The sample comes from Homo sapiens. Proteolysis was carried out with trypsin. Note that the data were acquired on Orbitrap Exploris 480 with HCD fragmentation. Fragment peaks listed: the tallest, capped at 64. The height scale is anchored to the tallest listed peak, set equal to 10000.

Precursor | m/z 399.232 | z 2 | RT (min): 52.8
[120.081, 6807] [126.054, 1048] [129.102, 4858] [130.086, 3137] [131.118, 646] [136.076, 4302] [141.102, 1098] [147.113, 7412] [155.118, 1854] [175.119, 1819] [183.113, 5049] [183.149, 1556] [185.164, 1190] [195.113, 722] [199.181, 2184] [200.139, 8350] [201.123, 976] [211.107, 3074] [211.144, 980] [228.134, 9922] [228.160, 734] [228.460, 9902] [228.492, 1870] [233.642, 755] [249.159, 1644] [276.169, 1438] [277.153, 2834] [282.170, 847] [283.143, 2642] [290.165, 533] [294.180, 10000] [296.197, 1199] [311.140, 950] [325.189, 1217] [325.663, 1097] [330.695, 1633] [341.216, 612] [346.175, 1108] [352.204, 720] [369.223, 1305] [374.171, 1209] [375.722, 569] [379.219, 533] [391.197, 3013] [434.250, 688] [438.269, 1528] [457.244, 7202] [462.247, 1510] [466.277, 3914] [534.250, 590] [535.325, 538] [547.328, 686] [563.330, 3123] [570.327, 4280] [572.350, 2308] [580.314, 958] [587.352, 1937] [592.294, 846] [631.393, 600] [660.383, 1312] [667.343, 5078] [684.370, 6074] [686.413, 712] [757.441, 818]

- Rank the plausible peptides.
  YVPPPPK
Confidence in the match: 0.90

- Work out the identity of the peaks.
  y(1) +K	147.11
y(3) +PP	341.22
y(4) +P	438.27
y(5) +P	535.33
b(4)	457.24
y(1)-H2O	129.10
y(1)-NH3	130.09
imm. Y	136.08

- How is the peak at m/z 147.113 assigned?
  m/z 147.113, ion y(1), the last residue (K), charge 1+.

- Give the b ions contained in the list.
  b4.